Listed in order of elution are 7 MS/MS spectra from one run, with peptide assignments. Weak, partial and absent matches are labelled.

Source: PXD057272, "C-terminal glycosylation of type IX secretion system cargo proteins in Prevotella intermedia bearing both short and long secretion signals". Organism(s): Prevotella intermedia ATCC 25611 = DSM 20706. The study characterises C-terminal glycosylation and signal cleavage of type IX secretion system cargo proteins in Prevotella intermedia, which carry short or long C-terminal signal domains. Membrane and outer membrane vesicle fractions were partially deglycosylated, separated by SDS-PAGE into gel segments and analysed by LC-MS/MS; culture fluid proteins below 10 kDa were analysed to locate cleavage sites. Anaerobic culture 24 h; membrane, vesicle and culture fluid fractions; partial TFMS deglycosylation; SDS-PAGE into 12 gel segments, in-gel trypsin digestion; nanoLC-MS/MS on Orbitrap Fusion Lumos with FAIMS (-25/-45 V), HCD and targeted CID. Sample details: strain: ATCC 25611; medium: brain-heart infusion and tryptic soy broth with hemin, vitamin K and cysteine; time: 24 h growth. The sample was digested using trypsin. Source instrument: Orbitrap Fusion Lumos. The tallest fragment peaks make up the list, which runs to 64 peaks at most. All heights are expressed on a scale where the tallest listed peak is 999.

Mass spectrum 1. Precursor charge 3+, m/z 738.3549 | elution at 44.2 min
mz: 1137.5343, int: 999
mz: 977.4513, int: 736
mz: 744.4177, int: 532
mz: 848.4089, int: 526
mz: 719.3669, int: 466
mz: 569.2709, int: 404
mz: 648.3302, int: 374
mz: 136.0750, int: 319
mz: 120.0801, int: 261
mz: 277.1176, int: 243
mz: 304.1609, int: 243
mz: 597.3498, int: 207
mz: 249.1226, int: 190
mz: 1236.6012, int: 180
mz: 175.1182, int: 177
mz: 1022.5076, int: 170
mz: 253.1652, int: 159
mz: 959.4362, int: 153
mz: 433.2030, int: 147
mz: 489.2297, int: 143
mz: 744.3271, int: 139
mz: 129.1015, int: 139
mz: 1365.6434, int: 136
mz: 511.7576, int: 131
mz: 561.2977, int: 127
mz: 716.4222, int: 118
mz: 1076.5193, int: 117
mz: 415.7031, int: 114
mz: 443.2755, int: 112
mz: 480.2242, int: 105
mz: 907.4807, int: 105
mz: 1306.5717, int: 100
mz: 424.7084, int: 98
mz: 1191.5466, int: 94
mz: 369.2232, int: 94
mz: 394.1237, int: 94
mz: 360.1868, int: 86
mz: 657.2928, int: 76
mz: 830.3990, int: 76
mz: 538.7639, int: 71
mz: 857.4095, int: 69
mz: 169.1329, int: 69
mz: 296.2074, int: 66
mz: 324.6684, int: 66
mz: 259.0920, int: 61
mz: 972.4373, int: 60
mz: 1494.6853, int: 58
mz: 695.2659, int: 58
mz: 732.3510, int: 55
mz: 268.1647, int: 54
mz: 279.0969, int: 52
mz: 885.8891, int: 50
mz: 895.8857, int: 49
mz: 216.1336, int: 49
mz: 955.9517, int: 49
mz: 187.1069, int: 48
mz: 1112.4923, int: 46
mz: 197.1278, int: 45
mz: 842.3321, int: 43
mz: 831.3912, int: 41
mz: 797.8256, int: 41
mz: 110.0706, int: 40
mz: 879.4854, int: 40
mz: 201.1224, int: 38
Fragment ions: 175.1182: y1 +R, 304.1609: y2 +E, 433.2030: y3 +E, 561.2977: y4 +K, 648.3302: y5 +S, 324.6684: y5++, 719.3669: y6 +A, 360.1868: y6++, 848.4089: y7 +E, 424.7084: y7++, 977.4513: y8 +E, 489.2297: y8++, 1076.5193: y9 +V, 538.7639: y9++, 1191.5466: y10 +D, 1306.5717: y11 +D, 885.8891: y15++, 296.2074: b2 +[Delta:H(2)C(2)]-IR, 443.2755: b3 +F, 597.3498: b5 +PG, 744.4177: b6 +F, 907.4807: b7 +Y, 1022.5076: b8 +D, 511.7576: b8++, 1137.5343: b9 +D, 569.2709: b9++, 1236.6012: b10 +V, 1365.6434: b11 +E, 1494.6853: b12 +E, 830.3990: y7-H2O, 415.7031: y7-H2O++, 480.2242: y8-H2O++, 716.4222: a6, 879.4854: a7, 732.3510: precursor-H2O+++, 216.1336: SK internal, 259.0920: EE internal, 279.0969: YD internal, 394.1237: YDD internal, 695.2659: PGFYDD internal, 120.0801: Imm-F, 136.0750: Imm-Y
Assignment: [Delta:H(2)C(2)]-IRFPGFYDDVEEASKEER
Reliability: more likely than not
Also possible: none

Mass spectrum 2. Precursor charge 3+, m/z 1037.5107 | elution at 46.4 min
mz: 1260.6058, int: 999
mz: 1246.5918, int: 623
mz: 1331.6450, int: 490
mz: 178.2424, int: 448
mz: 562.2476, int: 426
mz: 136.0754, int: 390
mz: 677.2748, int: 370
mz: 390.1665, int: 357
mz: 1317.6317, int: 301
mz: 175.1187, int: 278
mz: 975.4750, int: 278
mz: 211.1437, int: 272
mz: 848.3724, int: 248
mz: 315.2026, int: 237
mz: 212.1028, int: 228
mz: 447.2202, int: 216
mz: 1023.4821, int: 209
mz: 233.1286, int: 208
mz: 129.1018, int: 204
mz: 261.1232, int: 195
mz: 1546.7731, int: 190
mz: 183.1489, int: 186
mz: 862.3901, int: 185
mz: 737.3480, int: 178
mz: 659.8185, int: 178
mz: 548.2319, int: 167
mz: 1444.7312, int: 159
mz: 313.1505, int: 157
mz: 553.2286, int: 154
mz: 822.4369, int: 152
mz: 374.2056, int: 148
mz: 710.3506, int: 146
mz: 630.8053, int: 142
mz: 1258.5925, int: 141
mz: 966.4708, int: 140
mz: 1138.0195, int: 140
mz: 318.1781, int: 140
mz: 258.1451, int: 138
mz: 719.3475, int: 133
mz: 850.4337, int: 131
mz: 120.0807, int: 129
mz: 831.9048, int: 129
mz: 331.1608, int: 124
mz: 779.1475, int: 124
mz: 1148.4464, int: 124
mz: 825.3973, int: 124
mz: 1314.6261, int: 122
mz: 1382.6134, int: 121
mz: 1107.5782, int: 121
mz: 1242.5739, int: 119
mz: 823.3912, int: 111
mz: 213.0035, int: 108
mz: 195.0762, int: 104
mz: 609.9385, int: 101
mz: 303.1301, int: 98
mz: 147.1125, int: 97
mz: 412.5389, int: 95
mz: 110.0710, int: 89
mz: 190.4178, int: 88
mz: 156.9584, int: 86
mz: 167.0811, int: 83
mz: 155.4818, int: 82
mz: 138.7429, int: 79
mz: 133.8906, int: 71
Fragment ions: 175.1187: y1 +R, 318.1781: y2 +E[Methyl], 447.2202: y3 +E, 562.2476: y4 +D, 677.2748: y5 +D, 862.3901: y7 +GK, 975.4750: y8 +L, 1260.6058: y11 +PST, 630.8053: y11++, 1331.6450: y12 +A, 1444.7312: y13 +I, 211.1437: b2 +LP, 374.2056: b3 +Y, 737.3480: b6 +EYA, 850.4337: b7 +L, 1314.6261: y12-NH3, 719.3475: b6-H2O, 183.1489: a2, 822.4369: a7, 233.1286: PY-CO internal, 258.1451: GIS internal, 261.1232: PY internal, 303.1301: SNT internal, 313.1505: TQT-H2O internal, 331.1608: TQT internal, 390.1665: PYE internal, 553.2286: PYEY internal, 136.0754: Imm-Y
Assignment: LPYEYALDGISNTQTIAPSTLGKDDEE[Methyl]R
Reliability: more likely than not
Also possible: LPYEYALDGISNTQTIAPSTLGKDDE[Methyl]ER - less likely

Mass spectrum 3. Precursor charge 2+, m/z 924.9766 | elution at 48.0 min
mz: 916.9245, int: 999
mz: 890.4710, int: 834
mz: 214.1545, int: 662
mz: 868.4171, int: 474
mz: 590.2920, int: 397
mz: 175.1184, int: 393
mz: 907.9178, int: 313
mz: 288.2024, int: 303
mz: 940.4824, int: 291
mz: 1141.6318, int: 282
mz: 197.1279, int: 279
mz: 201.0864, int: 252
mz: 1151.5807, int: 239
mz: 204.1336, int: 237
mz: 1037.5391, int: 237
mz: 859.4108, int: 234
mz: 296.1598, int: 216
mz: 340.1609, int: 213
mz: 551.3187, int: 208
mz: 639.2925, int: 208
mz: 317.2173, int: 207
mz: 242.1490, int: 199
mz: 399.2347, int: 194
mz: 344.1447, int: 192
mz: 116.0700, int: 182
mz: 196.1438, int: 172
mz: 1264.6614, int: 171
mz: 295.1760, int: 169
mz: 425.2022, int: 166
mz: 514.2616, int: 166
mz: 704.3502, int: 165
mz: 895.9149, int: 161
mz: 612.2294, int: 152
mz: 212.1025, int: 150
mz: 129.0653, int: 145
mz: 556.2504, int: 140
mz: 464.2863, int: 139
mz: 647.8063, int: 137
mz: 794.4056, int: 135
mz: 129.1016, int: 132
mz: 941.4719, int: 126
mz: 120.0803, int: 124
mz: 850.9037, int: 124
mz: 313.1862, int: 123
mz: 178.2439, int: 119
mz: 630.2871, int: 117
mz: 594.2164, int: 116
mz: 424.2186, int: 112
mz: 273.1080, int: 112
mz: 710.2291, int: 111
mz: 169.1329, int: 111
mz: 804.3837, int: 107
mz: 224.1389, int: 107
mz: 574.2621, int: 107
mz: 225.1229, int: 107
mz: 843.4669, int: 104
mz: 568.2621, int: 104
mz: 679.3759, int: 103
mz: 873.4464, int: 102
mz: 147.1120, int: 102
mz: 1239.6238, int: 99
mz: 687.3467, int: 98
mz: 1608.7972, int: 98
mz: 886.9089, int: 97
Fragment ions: 147.1120: y1 +K, 204.1336: y2 +G, 317.2173: y3 +L, 464.2863: y4 +F, 551.3187: y5 +S, 679.3759: y6 +Q, 890.4710: y8 +PN, 1037.5391: y9 +F, 1151.5807: y10 +N, 1264.6614: y11 +L, 242.1490: b2 +QI, 313.1862: b3 +A, 129.1016: y1-H2O, 873.4464: y8-NH3, 224.1389: b2-H2O, 225.1229: b2-NH3, 295.1760: b3-H2O, 296.1598: b3-NH3, 424.2186: b4-H2O, 425.2022: b4-NH3, 568.2621: b5-NH3, 794.4056: b7-H2O, 941.4719: b8-H2O, 214.1545: a2, 340.1609: PNQ internal, 344.1447: AEE[Methyl] internal, 574.2621: PNQSF internal, 687.3467: PNQSFL internal, 120.0803: Imm-F
Assignment: QIAEE[Methyl]LNFPNQSFLGK
Reliability: highly likely
Also possible: none
Modifications: methylation on E5

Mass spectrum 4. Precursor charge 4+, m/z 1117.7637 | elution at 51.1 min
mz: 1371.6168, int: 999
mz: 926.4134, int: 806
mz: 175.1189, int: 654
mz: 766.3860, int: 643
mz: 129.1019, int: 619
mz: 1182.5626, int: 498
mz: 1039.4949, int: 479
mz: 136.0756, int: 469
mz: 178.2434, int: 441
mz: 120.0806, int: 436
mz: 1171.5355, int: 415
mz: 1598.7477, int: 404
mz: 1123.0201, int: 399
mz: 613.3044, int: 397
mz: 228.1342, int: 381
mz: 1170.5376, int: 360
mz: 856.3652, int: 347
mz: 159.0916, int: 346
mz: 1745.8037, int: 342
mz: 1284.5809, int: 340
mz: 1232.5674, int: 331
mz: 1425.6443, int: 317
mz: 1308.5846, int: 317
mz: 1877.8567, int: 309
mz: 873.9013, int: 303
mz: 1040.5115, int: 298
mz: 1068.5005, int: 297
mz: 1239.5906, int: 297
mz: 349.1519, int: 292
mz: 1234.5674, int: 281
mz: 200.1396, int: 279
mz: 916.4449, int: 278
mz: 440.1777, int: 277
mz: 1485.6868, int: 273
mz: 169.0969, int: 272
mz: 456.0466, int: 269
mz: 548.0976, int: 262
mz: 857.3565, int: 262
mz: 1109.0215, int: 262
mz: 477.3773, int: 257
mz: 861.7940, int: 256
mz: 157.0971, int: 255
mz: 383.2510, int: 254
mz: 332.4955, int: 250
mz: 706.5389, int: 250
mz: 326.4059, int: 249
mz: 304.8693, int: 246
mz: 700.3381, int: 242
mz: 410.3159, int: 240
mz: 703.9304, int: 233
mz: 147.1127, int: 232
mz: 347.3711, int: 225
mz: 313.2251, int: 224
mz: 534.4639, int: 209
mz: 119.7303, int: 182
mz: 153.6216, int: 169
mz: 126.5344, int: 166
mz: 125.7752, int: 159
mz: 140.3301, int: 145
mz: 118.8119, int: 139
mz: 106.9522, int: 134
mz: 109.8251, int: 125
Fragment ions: 175.1189: y1 +R, 766.3860: y6, 926.4134: y7 +C[Carbamidomethyl], 1039.4949: y8 +L, 1170.5376: y9 +M, 1284.5809: y10 +N, 1371.6168: y11 +S, 1598.7477: y13 +NL, 1745.8037: y14 +F, 157.0971: b2 +VG, 228.1342: b3 +A, 440.1777: b5-NH3, 129.1019: a2, 200.1396: a3, 120.0806: Imm-F, 136.0756: Imm-Y, 159.0916: Imm-W, 1171.5355: y9 M+1
Assignment: VGANDSPNSQVDNDNKYWIAQGQAM[Oxidation]FNLSNMLC[Carbamidomethyl]GYNEKR as its M+3 isotope
Reliability: about even
Also possible: VGANDSPNSQVDNDNKYW[Oxidation]IAQGQAMFNLSNMLC[Carbamidomethyl]GYNEKR as its M+3 isotope - less likely

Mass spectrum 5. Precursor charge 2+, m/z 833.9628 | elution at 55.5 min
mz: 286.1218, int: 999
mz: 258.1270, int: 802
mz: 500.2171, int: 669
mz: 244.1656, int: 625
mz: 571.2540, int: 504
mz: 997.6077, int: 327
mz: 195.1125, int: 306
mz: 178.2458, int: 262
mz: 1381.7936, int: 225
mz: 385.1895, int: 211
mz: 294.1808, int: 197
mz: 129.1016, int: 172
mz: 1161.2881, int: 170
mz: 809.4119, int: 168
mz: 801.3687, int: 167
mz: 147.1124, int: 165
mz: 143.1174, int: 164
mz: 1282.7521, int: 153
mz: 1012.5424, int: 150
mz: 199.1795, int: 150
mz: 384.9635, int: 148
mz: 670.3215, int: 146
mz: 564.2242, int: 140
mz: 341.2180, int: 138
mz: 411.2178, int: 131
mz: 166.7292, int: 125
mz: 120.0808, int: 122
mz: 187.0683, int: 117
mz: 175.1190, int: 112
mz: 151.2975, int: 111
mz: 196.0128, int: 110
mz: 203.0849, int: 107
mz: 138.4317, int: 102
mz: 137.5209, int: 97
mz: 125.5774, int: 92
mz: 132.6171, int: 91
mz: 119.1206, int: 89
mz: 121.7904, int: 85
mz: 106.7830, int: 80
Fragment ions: 147.1124: y1 +K, 244.1656: y2 +P, 997.6077: y10, 1381.7936: y14, 286.1218: b2 +[Delta:H(2)C(2)]-VC[Carbamidomethyl], 385.1895: b3 +V, 500.2171: b4 +D, 571.2540: b5 +A, 670.3215: b6 +V, 129.1016: y1-H2O, 258.1270: a2, 341.2180: GGII internal
Assignment: [Delta:H(2)C(2)]-VC[Carbamidomethyl]VDAVNSVGGIILPK
Reliability: about even
Also possible: none

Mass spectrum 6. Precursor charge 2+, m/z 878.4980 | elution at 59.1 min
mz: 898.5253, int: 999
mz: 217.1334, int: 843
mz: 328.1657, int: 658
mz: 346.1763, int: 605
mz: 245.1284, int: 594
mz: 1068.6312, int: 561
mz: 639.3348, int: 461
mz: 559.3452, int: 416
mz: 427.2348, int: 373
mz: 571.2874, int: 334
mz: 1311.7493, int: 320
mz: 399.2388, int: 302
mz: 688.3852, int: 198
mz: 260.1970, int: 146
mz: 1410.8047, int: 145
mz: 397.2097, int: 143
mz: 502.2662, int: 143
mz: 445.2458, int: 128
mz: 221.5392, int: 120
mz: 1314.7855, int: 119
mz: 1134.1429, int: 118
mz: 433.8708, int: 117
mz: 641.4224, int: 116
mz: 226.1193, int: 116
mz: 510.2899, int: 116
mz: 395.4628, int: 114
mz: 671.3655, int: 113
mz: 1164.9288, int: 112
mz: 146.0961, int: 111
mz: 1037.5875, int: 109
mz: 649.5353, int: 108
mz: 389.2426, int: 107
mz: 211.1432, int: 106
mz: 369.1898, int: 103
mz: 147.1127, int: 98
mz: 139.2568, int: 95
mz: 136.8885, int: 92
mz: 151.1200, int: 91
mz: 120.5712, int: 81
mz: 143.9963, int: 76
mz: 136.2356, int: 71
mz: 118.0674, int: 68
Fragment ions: 147.1127: y1 +K, 260.1970: y2 +I, 389.2426: y3 +E, 559.3452: y5 +GL, 688.3852: y6 +E, 898.5253: y8 +PI, 1068.6312: y10 +GI, 1311.7493: y13 +GSV, 245.1284: b2 +[Delta:H(2)C(2)]-AF, 346.1763: b3 +T, 445.2458: b4 +V, 502.2662: b5 +G, 671.3655: y6-NH3, 328.1657: b3-H2O, 427.2348: b4-H2O, 571.2874: b6-H2O, 217.1334: a2, 211.1432: IP internal, 397.2097: PIEG internal, 510.2899: PIEGL internal, 639.3348: PIEGLE internal
Assignment: [Delta:H(2)C(2)]-AFTVGSVGIPIEGLEIK
Reliability: highly likely
Also possible: none
Modifications: an acetaldehyde adduct on the N-terminus

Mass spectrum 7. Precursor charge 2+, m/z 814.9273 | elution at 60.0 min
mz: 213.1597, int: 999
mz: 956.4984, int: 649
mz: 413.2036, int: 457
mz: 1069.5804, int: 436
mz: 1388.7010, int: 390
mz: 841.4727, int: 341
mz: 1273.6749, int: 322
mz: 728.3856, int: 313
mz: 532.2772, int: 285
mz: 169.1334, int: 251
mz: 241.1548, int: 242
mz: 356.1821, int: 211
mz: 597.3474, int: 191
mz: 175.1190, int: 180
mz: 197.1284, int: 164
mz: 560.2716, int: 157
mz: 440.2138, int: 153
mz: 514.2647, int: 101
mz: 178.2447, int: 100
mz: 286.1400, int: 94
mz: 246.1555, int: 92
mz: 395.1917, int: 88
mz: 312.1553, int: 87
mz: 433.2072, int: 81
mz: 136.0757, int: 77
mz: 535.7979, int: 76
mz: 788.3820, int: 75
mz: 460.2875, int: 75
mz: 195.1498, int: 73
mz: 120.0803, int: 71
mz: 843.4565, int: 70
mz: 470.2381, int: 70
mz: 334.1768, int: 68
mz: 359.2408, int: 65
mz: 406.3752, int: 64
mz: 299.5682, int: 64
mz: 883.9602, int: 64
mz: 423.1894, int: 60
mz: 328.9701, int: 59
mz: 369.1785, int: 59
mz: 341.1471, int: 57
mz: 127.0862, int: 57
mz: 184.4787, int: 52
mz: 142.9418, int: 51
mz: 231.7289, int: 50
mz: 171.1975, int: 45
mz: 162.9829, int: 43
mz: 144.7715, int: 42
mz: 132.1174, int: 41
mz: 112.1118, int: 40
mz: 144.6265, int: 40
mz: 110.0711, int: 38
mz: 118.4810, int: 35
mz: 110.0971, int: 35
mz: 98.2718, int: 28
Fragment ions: 175.1190: y1 +R, 246.1555: y2 +A, 359.2408: y3 +I, 460.2875: y4 +T, 597.3474: y5 +H, 728.3856: y6 +M, 841.4727: y7 +I, 956.4984: y8 +D, 1069.5804: y9 +I, 1273.6749: y11 +GF, 1388.7010: y12 +D, 241.1548: b2 +[Delta:H(2)C(2)]-TL, 356.1821: b3 +D, 413.2036: b4 +G, 560.2716: b5 +F, 788.3820: b7 +ID, 470.2381: y8-NH3++, 395.1917: b4-H2O, 213.1597: a2, 532.2772: a5, 286.1400: LDG internal, 433.2072: LDGF internal, 110.0711: Imm-H, 120.0803: Imm-F
Assignment: [Delta:H(2)C(2)]-TLDGFIDIMHTIAR
Reliability: more likely than not
Also possible: none